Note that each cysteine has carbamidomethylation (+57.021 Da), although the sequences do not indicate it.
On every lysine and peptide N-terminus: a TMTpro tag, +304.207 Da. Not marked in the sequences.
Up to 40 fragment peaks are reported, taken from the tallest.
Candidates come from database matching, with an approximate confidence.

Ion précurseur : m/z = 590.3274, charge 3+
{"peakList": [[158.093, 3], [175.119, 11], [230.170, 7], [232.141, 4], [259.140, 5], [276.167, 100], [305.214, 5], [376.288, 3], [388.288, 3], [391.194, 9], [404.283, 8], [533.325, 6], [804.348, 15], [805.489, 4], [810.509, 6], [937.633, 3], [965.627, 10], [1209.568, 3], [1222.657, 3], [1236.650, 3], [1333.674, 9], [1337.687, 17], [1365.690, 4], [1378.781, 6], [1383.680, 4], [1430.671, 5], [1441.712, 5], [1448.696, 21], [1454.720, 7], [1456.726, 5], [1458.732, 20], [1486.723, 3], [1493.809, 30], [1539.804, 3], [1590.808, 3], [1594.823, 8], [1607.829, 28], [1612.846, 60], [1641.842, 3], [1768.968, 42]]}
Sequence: VEKPGSGDDTR, firm
Formula: C62[13C]14H127N17[15N]4O26
Calculated mass: 1767.9612 Da
Share of listed intensity explained: 53%
Bond coverage: 6 of 10
Source protein: Succinate--hydroxymethylglutarate CoA-transferase (SUGCT, A0A9F5IMS5)
Organism: Python bivittatus
Order not fixed by the main ion series: P4-D8
Labelled peaks:
ion	m/z
y1-NH3	158.093
y1	175.119
y2-NH3	259.140
y2	276.167
whole tag	305.214
a1	376.288
y3	391.194
b1	404.283
b2	533.325
y8	804.348
a3	937.633
b3	965.627
y9	1236.650
y10	1365.690
b8	1378.781
b9	1493.809
precursor	1768.968

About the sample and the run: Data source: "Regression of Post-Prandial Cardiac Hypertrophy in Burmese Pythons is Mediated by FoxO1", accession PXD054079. The material is from Python bivittatus. The enzyme used for digestion was trypsin. The mass spectrometer used for acquisition was Q Exactive HF-X. The software merged each recognised isotope cluster into one peak at charge 1.